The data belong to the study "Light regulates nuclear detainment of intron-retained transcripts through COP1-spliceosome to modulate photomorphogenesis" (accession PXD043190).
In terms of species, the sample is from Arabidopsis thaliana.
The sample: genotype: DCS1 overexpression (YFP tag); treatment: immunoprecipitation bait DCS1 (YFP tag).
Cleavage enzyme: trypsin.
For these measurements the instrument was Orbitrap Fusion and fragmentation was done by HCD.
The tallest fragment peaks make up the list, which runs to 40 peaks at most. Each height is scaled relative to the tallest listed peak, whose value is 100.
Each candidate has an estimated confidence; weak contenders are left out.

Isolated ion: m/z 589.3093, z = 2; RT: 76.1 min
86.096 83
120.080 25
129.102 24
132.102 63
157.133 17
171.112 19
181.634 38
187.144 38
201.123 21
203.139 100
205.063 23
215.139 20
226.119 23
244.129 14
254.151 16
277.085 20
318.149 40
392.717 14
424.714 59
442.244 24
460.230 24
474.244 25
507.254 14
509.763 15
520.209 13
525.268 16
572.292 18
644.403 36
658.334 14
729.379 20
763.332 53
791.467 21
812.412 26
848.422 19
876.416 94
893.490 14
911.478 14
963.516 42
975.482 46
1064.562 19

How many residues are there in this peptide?
A total of 11 residues.

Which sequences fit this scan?
1) M[Oxidation]GLSDKDIVAL, probability 99%

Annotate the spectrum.
86.096 = imm(L/I) | 132.102 = y1 | 171.112 = internal-GL | 201.123 = internal-LS | 203.139 = y2 | 205.063 = b2 | 244.129 = internal-DK | 254.151 = b3-CH4SO | 318.149 = b3 | 520.209 = b5 | 763.332 = b7 | 812.412 = b8-CH4SO | 848.422 = a8 | 876.416 = b8 | 911.478 = b9-CH4SO | 975.482 = b9